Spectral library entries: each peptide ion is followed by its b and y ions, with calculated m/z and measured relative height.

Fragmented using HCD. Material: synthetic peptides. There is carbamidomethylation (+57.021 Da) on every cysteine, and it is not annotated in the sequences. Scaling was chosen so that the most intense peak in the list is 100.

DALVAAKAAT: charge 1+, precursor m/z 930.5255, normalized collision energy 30
120.066 1 y1
187.071 10 b2
300.155 78 b3
390.235 43 y4
399.224 60 b4
461.272 26 y5
470.261 75 b5
532.309 21 y6
541.298 52 b6
631.377 7 y7
669.393 10 b7
740.430 100 b8
811.467 51 b9

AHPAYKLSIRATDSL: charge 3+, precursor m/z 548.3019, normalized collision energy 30
110.071 14 immonium H
132.102 7 y1
209.103 91 b2
219.134 5 y2
306.156 1 b3
377.193 2 b4
540.257 3 b5
552.325 2 y10^2
633.856 5 y11^2
662.347 6 y6
668.352 2 b6
669.375 4 y12^2
712.886 5 b13^2
717.901 100 y13^2
756.402 8 b14^2
775.431 5 y7
862.463 18 y8
975.547 12 y9
1103.642 3 y10
1266.705 3 y11

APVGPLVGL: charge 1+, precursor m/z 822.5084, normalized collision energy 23
268.166 3 b3
325.187 2 b4
422.240 1 b5
498.329 14 y5
535.324 17 b6
555.350 27 y6
634.392 100 b7
654.419 5 y7
691.414 12 b8
751.471 4 y8

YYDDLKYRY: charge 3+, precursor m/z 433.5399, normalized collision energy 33
182.081 6 y1
315.174 25 y4^2
327.134 4 b2
338.182 40 y2
371.716 53 y5^2
429.229 29 y6^2
442.161 3 b3
486.743 65 y7^2
501.246 100 y3
557.188 2 b4
559.269 3 b8^2
568.275 45 y8^2
629.341 66 y4
742.425 25 y5
857.452 26 y6
972.479 23 y7

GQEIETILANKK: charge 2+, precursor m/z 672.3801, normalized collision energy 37
147.113 10 y1
186.087 100 b2
275.208 13 y2
315.130 61 b3
389.251 27 y3
428.214 4 b4
460.288 35 y4
573.372 34 y5
686.456 13 y6
787.504 26 y7
916.546 33 y8
955.509 2 b9
1029.630 15 y9
1158.673 10 y10

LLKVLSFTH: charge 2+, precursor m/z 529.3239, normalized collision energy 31
156.077 96 y1
227.175 18 b2
257.124 41 y2
355.270 11 b3
404.193 15 y3
416.240 100 y7^2
454.339 37 b4
472.782 15 y8^2
491.225 47 y4
567.423 11 b5
604.309 91 y5
703.377 93 y6
831.472 73 y7
944.556 7 y8

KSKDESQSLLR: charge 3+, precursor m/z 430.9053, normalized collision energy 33
175.119 32 y1
216.134 13 b2
288.203 30 y2
338.169 8 b6^2
344.229 1 b3
401.287 28 y3
459.256 2 b4
488.319 100 y4
538.291 4 y9^2
581.807 10 y10^2
588.299 3 b5
616.378 20 y5
675.331 5 b6
703.410 12 y6
832.452 6 y7
890.421 1 b8
947.479 17 y8